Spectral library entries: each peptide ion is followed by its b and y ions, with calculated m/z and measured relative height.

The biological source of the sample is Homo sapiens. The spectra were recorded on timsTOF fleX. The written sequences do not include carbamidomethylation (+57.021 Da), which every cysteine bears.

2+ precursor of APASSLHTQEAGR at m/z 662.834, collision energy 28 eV
664.341; 100 [b7]
798.385; 77 [y7]
998.501; 76 [y9]
527.282; 70 [b6]
1093.527; 49 [b11]
1085.533; 37 [y10]

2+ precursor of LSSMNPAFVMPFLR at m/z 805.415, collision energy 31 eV
909.502; 100 [y7]
663.365; 87 [y5]
701.329; 76 [b7]
848.397; 60 [b8]
762.433; 51 [y6]
947.466; 45 [b9]
1077.591; 40 [y9]

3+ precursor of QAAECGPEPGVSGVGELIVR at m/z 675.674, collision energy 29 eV
686.420; 100 [y6]
617.235; 74 [b6]
929.541; 60 [y9]
940.383; 60 [b9]
1096.473; 58 [b11]
843.330; 52 [b8]
591.846; 44 [y12 2+]
400.183; 43 [b4]
629.398; 35 [y5]
997.404; 27 [b10]
842.509; 21 [y8]
785.488; 11 [y7]
514.809; 9 [y10 2+]

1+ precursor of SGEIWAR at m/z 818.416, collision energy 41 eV
274.103; 100 [b3]
387.187; 77 [b4]
573.267; 70 [b5]
644.304; 63 [b6]
545.319; 58 [y4]

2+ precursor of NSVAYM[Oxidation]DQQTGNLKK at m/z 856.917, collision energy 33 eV
372.188; 100 [b4]
1178.583; 79 [y10]
682.286; 77 [b6]
788.462; 74 [y7]
1053.431; 60 [b9]
1412.684; 59 [y12]
559.356; 49 [y5]
1031.548; 43 [y9]
1341.647; 38 [y11]
916.521; 34 [y8]

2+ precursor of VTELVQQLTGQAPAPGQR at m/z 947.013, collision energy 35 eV
625.342; 100 [y6]
1450.776; 92 [y14]
798.436; 69 [b7]
1095.591; 69 [y11]
670.377; 68 [b6]
457.252; 62 [y4]
881.459; 62 [y9]
696.379; 57 [y7]
443.250; 56 [b4]
982.506; 56 [y10]
1268.684; 55 [b12]
1012.567; 53 [b9]
528.289; 48 [y5]
1069.589; 48 [b10]
1436.774; 46 [b14]
911.520; 44 [b8]
542.318; 39 [b5]
1223.649; 30 [y12]
1351.708; 27 [y13]
824.437; 20 [y8]
1197.647; 18 [b11]

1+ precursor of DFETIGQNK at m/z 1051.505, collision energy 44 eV
446.236; 100 [y4]
389.214; 66 [y3]
559.320; 44 [y5]
791.357; 39 [b7]
493.193; 10 [b4]

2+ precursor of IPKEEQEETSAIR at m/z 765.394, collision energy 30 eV
676.362; 100 [y6]
983.468; 60 [b8]
1062.506; 60 [y9]
1191.549; 52 [y10]
468.282; 51 [b4]
1319.644; 37 [y11]
597.324; 32 [b5]

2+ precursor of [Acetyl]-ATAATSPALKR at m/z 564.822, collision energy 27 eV
843.505; 100 [y8]
357.177; 63 [b4]
286.140; 60 [b3]
914.542; 53 [y9]
772.468; 35 [y7]
1015.589; 30 [y10]
584.388; 27 [y5]
671.420; 15 [y6]

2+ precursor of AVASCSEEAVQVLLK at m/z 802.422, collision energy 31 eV
905.367; 100 [b9]
600.408; 97 [y5]
705.287; 87 [b7]
1362.693; 72 [y12]
472.349; 70 [y4]
699.476; 70 [y6]
770.513; 66 [y7]
899.556; 65 [y8]
1275.661; 65 [y11]
373.281; 52 [y3]
834.330; 52 [b8]
1115.631; 48 [y10]
1028.599; 42 [y9]
489.213; 41 [b5]
1231.562; 27 [b12]
1433.730; 13 [y13]